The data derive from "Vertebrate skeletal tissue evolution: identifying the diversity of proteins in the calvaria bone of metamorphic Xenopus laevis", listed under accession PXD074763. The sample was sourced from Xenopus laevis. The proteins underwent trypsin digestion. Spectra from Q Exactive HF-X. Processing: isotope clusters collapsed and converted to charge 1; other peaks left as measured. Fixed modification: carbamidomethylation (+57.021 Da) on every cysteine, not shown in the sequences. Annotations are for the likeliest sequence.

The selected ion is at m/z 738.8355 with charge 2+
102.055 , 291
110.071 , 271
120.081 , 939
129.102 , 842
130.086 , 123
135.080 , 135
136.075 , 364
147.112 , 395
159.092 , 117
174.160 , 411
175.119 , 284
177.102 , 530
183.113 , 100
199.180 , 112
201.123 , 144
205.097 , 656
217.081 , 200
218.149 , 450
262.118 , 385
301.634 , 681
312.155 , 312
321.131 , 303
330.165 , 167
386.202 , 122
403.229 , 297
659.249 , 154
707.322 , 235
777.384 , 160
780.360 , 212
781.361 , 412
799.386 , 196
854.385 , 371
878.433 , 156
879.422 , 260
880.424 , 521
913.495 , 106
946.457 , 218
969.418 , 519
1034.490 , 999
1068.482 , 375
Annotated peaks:
  147.112 y1
  218.149 y2
  707.322 y7
  854.385 y8
  969.418 y9
  1068.482 y10
  205.097 b2
  262.118 b3
  129.102 y1-H2O
  130.086 y1-NH3
  201.123 y2-NH3
  177.102 a2
  102.055 immonium E
  120.081 immonium F
Interpretation: GFGFVDFSSAEDAK (very strong, 99%)
Chemical formula: C67H93N15O23
Calculated monoisotopic mass: 1475.6569 Da
Order taken from the database: G1-F2, S8-D12